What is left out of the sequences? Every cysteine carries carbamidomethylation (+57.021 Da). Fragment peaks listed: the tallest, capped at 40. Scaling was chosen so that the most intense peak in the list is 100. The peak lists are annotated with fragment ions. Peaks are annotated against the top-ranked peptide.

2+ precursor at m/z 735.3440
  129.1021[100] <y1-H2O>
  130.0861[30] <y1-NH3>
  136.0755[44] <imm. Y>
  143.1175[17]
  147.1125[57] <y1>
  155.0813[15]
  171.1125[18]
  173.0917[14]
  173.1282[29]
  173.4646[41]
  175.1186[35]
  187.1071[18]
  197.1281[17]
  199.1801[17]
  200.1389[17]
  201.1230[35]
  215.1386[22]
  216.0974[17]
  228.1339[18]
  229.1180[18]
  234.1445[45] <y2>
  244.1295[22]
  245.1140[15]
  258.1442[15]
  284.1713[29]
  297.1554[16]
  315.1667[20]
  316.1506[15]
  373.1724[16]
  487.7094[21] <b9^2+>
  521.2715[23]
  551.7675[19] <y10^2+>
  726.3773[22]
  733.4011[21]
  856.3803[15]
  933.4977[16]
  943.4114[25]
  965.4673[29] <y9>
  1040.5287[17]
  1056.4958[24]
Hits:
#1 YGFHGTSHSYVSK	high, 90%
Mods: none
Molecular formula: C67H92N18O20
Calculated monoisotopic mass: 1468.6735 Da
Precursor mass error: -0.1 ppm
Explained intensity: 34%
Backbone bonds with an ion: 5 of 12
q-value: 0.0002
Observed mass: 1468.673 Da
Order taken from the database: Y1-F3, G5-S9, Y10-V11

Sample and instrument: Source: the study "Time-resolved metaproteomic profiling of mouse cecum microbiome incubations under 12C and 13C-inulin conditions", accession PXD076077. The proteins were cleaved with trypsin. Fragmentation: HCD; instrument: Orbitrap Fusion.